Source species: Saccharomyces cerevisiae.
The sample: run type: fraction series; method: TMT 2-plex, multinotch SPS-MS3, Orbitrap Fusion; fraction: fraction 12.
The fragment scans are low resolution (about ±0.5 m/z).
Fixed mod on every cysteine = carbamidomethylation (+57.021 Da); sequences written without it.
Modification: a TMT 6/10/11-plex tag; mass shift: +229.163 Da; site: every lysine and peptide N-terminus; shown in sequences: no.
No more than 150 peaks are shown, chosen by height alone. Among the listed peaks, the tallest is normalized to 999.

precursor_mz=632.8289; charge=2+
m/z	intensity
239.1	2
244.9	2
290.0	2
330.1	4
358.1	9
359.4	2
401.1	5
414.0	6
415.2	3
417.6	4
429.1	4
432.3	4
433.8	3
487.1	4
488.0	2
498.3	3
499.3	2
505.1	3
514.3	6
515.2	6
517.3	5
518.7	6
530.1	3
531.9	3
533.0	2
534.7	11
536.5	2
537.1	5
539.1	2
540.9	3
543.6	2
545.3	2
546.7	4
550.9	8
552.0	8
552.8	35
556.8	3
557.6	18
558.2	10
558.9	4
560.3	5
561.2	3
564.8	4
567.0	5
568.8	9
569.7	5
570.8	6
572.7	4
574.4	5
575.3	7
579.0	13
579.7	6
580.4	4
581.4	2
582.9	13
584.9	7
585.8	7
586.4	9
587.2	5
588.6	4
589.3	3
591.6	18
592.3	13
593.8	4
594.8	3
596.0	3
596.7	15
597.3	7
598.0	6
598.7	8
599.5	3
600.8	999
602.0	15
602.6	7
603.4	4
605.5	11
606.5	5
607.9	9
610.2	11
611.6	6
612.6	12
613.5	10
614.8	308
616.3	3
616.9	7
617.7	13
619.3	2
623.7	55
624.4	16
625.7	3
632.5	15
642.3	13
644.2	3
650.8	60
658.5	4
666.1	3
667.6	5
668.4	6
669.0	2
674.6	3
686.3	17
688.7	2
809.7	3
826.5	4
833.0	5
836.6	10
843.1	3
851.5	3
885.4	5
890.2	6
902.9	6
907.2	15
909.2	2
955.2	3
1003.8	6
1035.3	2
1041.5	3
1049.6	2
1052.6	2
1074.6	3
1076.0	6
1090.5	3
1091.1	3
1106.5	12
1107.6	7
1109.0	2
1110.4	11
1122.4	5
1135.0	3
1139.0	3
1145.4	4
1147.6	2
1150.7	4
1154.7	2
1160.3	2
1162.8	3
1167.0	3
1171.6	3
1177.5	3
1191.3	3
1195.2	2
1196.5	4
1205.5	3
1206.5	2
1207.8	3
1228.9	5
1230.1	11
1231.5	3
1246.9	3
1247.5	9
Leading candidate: not identified
Observed mass: 1263.643 Da